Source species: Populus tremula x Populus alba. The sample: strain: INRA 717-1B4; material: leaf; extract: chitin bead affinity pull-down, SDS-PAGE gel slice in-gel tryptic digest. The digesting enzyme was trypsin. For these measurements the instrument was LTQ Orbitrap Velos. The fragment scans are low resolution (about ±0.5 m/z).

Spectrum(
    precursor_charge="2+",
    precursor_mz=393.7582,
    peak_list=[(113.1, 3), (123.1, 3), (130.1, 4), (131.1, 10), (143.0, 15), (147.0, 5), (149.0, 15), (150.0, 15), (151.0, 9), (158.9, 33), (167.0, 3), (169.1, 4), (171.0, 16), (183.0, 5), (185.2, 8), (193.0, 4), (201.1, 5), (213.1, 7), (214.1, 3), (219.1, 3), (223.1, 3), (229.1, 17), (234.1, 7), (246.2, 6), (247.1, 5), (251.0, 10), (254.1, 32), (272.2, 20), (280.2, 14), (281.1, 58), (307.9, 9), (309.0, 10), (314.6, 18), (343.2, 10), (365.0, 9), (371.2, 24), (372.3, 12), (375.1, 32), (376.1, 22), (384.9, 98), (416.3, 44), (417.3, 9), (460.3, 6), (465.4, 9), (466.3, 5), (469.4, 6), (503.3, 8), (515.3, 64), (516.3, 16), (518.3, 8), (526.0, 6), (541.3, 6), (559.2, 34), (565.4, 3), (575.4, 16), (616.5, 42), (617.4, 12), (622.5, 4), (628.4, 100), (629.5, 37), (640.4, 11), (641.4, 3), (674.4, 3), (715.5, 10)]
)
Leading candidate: ASLVGIVK
Conf.: 99%
Mods: none
Calculated mass: 785.5011 Da
Intensity explained: 55%
Bonds covered: 6 of 7
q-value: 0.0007
Observed mass: 785.502 Da
Order not fixed by the main ion series: G5-I6
Annotated peaks: 130.1 y1-NH3, 131.1 a2, 147.0 y1, 158.9 b2, 229.1 y2-NH3, 246.2 y2, 254.1 b3-H2O, 272.2 b3, 314.6 y6++, 343.2 a4, 371.2 b4, 384.9 precursor-H2O++, 416.3 y4, 417.3 y4 isotope, 515.3 y5, 516.3 y5 isotope, 541.3 b6, 622.5 b7-H2O, 628.4 y6, 629.5 y6 isotope, 640.4 b7, 641.4 b7 isotope, 715.5 y7